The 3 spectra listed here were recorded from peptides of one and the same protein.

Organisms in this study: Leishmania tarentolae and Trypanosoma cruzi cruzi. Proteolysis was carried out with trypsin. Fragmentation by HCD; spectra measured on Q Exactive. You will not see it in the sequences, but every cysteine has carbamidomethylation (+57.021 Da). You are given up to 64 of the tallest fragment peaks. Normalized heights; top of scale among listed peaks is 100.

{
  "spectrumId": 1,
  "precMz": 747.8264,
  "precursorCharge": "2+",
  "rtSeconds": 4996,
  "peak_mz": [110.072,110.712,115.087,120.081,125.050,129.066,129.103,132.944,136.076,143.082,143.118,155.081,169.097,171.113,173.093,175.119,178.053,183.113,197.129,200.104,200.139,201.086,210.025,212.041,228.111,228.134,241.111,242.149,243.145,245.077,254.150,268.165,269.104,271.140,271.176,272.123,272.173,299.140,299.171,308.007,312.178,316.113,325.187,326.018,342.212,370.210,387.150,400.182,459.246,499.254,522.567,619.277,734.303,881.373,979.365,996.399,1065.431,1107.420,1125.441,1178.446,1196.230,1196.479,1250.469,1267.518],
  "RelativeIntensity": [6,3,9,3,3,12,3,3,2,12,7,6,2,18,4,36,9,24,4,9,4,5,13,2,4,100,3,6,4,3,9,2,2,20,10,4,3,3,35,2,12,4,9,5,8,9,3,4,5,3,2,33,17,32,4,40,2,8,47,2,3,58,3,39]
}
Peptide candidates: {"GAVAAEDFDCFHR": "99%"}
Annotation: y1 175.119; y2 312.178; y3 459.246; y4 619.277; y5 734.303; y6 881.373; y7 996.399; y8 1125.441; y9 1196.479; y10 1267.518; b2 129.066; b3 228.134; b4 299.171; b5 370.210; b6 499.254; y7-NH3 979.365; a3 200.139; a4 271.176; a5 342.212; int AA-CO 115.087; int AA 143.082; int AV-CO 143.118; int AV 171.113; int AE-CO 173.093; int AE 201.086; int AVA 242.149; int ED 245.077; int AAE 272.123; int AED 316.113; int AAED 387.150; Imm-H 110.072; Imm-F 120.081

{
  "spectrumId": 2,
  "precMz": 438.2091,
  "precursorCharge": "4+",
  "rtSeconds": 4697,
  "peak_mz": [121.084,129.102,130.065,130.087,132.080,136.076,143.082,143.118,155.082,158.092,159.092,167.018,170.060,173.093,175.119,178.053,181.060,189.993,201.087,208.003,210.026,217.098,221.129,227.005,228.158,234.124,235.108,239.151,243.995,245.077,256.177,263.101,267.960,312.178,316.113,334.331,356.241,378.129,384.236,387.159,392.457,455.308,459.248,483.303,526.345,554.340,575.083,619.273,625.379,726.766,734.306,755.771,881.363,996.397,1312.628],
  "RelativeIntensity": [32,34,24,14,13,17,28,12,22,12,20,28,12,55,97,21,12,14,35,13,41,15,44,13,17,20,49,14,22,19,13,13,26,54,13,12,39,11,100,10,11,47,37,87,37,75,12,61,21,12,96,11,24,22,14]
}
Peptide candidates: {"VRGAVAAEDFDCFHR": "99%"}
Annotation: y1 175.119; y2 312.178; y3 459.248; y4 619.273; y5 734.306; y6 881.363; y7 996.397; b2 256.177; b4 384.236; b5 483.303; b6 554.340; b7 625.379; y1-NH3 158.092; b2-NH3 239.151; a4 356.241; a5 455.308; a6 526.345; int AA 143.082; int AE-CO 173.093; int AE 201.087; int DF-CO 235.108; int ED 245.077; int DF 263.101; int AED 316.113; int DFD 378.129

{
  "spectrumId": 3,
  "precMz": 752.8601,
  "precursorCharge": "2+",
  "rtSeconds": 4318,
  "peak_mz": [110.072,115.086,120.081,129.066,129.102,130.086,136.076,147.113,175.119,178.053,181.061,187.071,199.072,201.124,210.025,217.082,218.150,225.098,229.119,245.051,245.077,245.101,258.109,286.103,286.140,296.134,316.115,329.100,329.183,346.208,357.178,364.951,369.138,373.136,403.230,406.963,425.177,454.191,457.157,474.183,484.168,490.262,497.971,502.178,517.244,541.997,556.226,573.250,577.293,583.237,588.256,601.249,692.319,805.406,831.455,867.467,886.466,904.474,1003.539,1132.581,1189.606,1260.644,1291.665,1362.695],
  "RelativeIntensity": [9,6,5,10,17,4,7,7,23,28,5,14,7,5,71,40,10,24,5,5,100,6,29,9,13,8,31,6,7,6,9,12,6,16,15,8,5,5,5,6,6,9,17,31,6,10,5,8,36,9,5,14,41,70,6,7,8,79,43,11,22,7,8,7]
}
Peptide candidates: {"DEAGEVVLDSSGQAK": "99%"}
Annotation: y1 147.113; y2 218.150; y3 346.208; y4 403.230; y5 490.262; y6 577.293; y7 692.319; y8 805.406; y9 904.474; y10 1003.539; y11 1132.581; y12 1189.606; y13 1260.644; b2 245.077; b3 316.115; b4 373.136; b5 502.178; b6 601.249; y1-H2O 129.102; y1-NH3 130.086; y2-NH3 201.124; y3-NH3 329.183; y9-H2O 886.466; b5-H2O 484.168; b6-H2O 583.237; a2 217.082; a5 474.183; a6 573.250; int AG 129.066; int GE 187.071; int EV 229.119; int EAG 258.109; int GEV 286.140; int AGEV 357.178

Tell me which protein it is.
Major vault protein (LtaPh_0500700, A0A640KE01, Leishmania tarentolae).

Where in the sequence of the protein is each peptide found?
DEAGEVVLDSSGQAK (66-80), VRGAVAAEDFDCFHR (568-582), GAVAAEDFDCFHR (570-582).

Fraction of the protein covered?
Residues covered: 30; residues in the protein: 833; coverage: 4%.